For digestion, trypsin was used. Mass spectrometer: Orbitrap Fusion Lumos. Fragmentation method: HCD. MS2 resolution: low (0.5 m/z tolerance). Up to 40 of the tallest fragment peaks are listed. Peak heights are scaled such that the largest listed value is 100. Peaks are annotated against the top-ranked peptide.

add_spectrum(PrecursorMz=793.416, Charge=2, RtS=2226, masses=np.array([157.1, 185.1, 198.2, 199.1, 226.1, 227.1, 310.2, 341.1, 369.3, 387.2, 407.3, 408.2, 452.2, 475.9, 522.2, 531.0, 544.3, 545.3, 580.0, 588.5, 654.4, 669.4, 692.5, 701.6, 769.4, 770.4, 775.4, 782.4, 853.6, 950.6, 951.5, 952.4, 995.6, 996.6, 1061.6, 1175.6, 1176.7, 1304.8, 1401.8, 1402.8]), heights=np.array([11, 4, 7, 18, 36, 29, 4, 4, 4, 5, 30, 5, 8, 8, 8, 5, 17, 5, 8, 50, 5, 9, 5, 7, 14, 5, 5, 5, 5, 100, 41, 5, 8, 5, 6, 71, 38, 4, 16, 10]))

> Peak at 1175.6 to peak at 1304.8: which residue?
The two peaks differ by 129.2; this matches glutamate (E), residue mass 129.0.

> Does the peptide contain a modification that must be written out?
Modifications to report: none.

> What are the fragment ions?
m/z 310.2: y2 +YK
m/z 407.3: y3 +P
m/z 522.2: y4 +D
m/z 669.4: y5 +F
m/z 782.4: y6 +L
m/z 853.6: y7 +A
m/z 950.6: y8 +P
m/z 475.9: y8^2+
m/z 1175.6: y10 +PQ
m/z 588.5: y10^2+
m/z 1304.8: y11 +E
m/z 1401.8: y12 +P
m/z 701.6: y12^2+
m/z 185.1: b2 +AL
m/z 1061.6: y9-17
m/z 531.0: y9-18^2+
m/z 692.5: y12-18^2+
m/z 157.1: a2
m/z 408.2: y3 isotope
m/z 951.5: y8 isotope
m/z 1176.7: y10 isotope
m/z 1402.8: y12 isotope

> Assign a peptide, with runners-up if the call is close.
ALPEPQPALFDPYK
Confidence: 0.99